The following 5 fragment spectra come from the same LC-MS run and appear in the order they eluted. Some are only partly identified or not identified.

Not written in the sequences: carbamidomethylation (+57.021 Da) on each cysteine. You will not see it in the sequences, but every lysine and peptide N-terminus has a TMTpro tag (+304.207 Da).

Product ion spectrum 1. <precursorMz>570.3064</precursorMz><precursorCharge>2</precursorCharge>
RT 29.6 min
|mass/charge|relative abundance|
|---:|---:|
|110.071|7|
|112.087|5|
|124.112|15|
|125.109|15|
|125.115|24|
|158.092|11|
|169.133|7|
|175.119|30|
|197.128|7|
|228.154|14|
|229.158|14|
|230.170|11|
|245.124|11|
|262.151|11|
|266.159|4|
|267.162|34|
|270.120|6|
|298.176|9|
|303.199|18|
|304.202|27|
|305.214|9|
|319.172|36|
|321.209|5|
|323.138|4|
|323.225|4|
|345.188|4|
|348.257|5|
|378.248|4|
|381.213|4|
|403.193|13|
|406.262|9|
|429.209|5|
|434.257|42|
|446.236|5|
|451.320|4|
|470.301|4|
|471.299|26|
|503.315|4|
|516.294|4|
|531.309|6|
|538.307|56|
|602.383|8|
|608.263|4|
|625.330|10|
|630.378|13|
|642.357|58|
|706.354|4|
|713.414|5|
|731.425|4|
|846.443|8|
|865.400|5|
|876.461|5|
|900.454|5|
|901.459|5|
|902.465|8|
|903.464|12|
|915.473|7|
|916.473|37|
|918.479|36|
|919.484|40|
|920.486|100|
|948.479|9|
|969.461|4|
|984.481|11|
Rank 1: EPVTM[Oxidation]SR
Conf.: very likely
Intensity explained: 32%; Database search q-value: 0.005; Stretches of unproven order: none
Peak labels: 175.12 (y1), 262.15 (y2), 706.35 (y6), 434.26 (b1), 531.31 (b2), 630.38 (b3), 731.43 (b4), 158.09 (y1-NH3), 245.12 (y2-NH3), 345.19 (y3-CH4SO), 446.24 (y4-CH4SO), 642.36 (y6-CH4SO), 713.41 (b4-H2O), 406.26 (a1), 503.32 (a2), 602.38 (a3), 538.31 (precursor-CH4SO++), 112.09 (Imm-R-NH3), 305.21 (tag ion)

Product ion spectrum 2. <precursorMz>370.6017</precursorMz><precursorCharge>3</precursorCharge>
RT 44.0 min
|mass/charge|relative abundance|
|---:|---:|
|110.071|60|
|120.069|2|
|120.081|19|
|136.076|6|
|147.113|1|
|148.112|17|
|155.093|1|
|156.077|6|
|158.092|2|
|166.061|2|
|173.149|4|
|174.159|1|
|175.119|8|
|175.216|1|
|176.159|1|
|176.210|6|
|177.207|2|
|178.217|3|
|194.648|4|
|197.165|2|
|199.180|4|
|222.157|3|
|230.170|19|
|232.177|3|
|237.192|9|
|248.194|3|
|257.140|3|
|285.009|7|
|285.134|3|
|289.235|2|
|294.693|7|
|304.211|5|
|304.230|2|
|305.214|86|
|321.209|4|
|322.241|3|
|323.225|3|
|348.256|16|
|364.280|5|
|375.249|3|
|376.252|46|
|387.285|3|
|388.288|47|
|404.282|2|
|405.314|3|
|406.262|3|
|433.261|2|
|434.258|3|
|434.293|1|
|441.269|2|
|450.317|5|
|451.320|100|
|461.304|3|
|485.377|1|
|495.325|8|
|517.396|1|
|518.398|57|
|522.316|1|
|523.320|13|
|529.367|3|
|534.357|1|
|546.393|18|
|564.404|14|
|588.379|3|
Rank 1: none found

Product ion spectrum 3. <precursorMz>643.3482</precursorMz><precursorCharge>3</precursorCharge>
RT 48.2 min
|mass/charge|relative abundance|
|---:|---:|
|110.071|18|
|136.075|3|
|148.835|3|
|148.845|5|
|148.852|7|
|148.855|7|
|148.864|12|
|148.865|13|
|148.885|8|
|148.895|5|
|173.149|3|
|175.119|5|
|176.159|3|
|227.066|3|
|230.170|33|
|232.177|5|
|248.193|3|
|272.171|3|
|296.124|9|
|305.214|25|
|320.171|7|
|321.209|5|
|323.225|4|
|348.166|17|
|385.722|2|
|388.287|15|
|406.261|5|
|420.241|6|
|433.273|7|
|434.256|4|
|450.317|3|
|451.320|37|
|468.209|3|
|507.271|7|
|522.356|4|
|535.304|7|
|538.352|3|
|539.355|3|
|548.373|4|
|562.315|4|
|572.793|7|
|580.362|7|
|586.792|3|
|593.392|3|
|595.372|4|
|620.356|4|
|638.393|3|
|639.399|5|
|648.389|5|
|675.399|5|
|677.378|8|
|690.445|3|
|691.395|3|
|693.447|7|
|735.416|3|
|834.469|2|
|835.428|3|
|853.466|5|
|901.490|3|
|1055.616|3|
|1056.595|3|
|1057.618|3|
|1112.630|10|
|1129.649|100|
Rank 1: no confident match

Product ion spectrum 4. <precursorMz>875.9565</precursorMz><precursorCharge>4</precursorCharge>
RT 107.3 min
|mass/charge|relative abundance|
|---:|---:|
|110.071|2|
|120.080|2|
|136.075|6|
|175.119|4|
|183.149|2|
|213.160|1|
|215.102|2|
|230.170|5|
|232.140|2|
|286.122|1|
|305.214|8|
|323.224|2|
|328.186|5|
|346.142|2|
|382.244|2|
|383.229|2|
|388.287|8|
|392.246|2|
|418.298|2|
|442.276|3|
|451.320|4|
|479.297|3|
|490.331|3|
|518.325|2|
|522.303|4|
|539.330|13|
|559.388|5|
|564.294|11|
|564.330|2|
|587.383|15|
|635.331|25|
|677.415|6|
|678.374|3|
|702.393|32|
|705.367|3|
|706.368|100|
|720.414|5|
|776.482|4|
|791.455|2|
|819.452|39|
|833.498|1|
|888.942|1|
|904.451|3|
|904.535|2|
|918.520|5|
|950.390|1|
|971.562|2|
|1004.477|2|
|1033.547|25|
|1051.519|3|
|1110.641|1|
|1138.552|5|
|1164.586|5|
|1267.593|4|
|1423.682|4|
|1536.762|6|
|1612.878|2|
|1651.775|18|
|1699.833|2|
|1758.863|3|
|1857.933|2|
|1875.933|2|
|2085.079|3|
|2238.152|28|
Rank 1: unassigned

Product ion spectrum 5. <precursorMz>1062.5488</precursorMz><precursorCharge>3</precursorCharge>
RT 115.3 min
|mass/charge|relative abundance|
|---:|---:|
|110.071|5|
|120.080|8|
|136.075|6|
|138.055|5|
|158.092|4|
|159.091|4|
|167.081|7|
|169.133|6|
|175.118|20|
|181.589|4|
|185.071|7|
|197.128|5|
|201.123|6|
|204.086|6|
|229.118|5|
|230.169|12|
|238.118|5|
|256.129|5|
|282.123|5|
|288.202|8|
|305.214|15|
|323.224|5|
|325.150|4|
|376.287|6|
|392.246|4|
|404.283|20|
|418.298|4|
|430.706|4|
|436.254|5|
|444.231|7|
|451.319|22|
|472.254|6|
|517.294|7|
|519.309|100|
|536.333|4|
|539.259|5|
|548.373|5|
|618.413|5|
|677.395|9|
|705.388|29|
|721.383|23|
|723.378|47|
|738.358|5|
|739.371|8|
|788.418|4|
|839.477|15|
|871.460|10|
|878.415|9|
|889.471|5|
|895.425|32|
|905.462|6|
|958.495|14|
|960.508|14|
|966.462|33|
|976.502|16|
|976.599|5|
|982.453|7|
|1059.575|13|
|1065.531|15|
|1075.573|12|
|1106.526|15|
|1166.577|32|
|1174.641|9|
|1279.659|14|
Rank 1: no peptide assigned

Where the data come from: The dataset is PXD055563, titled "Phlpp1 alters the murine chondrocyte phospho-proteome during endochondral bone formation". Taxon: Mus musculus. The sample: material: chondrocytes; extract: total protein (unenriched); fraction: 04. The proteins underwent trypsin digestion. Analysis was carried out on Orbitrap Fusion Lumos.